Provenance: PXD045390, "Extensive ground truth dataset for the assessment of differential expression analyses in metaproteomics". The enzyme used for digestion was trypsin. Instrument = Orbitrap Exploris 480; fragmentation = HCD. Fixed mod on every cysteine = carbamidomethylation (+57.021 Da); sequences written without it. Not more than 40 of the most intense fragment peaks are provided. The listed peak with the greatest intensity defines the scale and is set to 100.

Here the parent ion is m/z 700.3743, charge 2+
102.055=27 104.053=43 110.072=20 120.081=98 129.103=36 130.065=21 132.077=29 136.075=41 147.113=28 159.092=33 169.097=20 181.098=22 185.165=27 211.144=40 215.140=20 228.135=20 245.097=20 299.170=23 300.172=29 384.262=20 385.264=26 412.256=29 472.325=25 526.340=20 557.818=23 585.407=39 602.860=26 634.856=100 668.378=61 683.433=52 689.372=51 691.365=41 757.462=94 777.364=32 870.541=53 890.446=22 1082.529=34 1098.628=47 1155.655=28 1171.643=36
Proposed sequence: MPGPM[+15.9949]LGDIIIAR, strong, 90%; M[+15.9949]PGPMLGDIIIAR, very weak, 5%
Too few site-determining ions to place the modification firmly.
Chemical formula: C61H106N16O17S2
Monoisotopic mass: 1398.7363 Da
Error: -1.6 ppm
Bonds covered: 7 of 12
Neutral mass: 1398.734 Da
Fragment ions (first sequence): 104.05 -> imm M, 472.33 -> y4+, 557.82 -> y10++, 585.41 -> y5+, 602.86 -> y12-CH4SO++, 634.86 -> y12++, 668.38 -> prec-CH4SO++, 691.37 -> prec-H2O++, 757.46 -> y7+, 870.54 -> y8+, 1171.64 -> y11+